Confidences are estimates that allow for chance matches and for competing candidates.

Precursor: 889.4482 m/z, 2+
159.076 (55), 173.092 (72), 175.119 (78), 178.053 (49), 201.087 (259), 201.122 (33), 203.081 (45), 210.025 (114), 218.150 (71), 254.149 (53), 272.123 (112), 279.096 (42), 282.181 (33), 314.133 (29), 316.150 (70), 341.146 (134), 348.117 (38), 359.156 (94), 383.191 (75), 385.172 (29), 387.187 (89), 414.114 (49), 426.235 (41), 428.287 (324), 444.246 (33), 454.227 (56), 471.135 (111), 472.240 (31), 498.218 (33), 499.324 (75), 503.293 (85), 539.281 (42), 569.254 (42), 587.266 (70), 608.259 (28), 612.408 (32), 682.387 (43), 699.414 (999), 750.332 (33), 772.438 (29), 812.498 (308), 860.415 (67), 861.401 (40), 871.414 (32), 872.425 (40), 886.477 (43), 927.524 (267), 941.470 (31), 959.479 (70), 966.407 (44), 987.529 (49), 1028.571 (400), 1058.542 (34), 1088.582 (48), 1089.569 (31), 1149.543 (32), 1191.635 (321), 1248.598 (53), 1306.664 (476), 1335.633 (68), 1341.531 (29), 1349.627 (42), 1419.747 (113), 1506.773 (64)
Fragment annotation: 699.414 y6, 1306.664 y11, 1028.571 y9, 1191.635 y10, 812.498 y7, 927.524 y8, 201.087 b2, 341.146 b4-H2O, 1419.747 y12, 272.123 b3, 359.156 b4, 387.187 int ASLD, 503.293 y4, 175.119 y1, 173.092 a2, 587.266 b6, 316.150 int SLD, 1506.773 y13, 454.227 b5-H2O, 159.076 int AS, 966.407 b9, 682.387 y6-NH3, 569.254 b6-H2O, 279.096 int DY, 201.122 int SL, 444.246 a5, 750.332 b7, 472.240 b5
Suggested sequence: AEASLDYTDIPVSQIR (confidence 0.99)
Modified residues: none
Calculated monoisotopic mass: 1776.8894 Da
Precursor mass error: -4.2 ppm
Explained intensity: 69%

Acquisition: The sample derives from Nicotiana benthamiana. The sample: material: leaf; treatment: biotin labelling; time: 2 h; extract: streptavidin enrichment of biotinylated proteins. Digested with trypsin. Spectra were acquired by HCD fragmentation; the instrument was Q Exactive.